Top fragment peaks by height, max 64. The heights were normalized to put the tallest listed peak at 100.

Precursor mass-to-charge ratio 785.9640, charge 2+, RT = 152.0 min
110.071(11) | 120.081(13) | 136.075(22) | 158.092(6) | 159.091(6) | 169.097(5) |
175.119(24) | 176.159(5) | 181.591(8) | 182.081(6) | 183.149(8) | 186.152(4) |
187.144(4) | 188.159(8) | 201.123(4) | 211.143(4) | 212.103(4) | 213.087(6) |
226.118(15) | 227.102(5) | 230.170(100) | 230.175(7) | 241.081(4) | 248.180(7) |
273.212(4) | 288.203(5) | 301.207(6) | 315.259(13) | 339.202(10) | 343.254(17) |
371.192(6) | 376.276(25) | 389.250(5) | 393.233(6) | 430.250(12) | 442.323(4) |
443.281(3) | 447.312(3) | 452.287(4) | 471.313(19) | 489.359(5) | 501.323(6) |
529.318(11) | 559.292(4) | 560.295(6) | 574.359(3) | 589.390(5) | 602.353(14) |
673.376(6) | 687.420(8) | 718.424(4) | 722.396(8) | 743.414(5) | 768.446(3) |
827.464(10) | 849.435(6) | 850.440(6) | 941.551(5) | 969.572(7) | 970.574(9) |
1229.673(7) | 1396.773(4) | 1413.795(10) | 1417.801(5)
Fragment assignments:
* 158.092 = y(1)-NH3
* 175.119 = y(1)
* 230.170 = tag ion
* 288.203 = y(2)
* 315.259 = a(1)
* 339.202 = internal PQL
* 343.254 = b(1)
* 389.250 = y(3)
* 452.287 = internal PQLL
* 471.313 = b(2)
* 574.359 = a(3)
* 602.353 = b(3)
* 827.464 = b(5)
* 969.572 = y(8)
Call: (tmt)-IQMPQLLETLR, 0.99
Modifications: a TMT 6/10/11-plex tag on the N-terminus
Formula: C67[13C]4H124N17[15N]O19S
Monoisotopic mass: 1569.9115 Da
Error: +1.2 ppm
Intensity explained: 40%
Neutral mass: 1569.913 Da
Order not fixed by the main ion series: P4-Q5, L6-E8

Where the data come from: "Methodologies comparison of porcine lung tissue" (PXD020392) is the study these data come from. In terms of species, the sample is from Sus scrofa domesticus. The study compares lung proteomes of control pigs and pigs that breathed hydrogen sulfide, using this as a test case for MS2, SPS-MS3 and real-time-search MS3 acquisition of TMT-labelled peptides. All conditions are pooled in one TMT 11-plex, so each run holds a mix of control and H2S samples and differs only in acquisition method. The sample: material: lung tissue; tmt mix: control and hydrogen sulfide inhalation lung samples; fraction: fraction 4. Proteolytic enzyme: trypsin. Run on Orbitrap Fusion Lumos, fragmented with HCD.